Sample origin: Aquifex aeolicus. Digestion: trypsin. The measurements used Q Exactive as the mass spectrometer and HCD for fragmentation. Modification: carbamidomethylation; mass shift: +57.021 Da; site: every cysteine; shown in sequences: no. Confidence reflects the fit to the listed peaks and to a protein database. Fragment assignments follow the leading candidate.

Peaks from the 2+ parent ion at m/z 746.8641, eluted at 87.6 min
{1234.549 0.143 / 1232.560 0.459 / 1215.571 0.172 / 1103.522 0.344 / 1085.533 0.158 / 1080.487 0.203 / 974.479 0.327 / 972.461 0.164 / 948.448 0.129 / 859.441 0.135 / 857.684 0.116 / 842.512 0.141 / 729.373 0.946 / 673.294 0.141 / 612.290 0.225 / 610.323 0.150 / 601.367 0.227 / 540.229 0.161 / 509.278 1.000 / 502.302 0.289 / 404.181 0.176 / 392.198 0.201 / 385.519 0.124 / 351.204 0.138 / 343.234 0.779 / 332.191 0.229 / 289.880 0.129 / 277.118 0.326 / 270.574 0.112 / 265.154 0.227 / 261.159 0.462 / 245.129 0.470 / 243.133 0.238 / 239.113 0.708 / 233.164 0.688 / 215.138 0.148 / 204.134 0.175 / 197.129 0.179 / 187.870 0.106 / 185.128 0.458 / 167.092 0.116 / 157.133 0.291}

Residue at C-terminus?
K, lysine.

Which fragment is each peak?
m/z 204.134: y2+ +GK
m/z 332.191: y3+ +Q
m/z 502.302: y5+ +GI
m/z 601.367: y6+ +V
m/z 974.479: y9+ +DEE
m/z 1103.522: y10+ +E
m/z 1232.560: y11+ +E
m/z 261.159: b2+ +LF
m/z 233.164: a2+

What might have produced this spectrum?
LFEEDEEVGIQGK
Assignment confidence: 99%

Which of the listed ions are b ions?
b2.

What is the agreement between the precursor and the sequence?
By calculation the m/z is 746.8619, which means an error of +2.9 ppm.

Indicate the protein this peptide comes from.
DNA 5'-3' helicase (dinG, O66684), residues 497 to 509.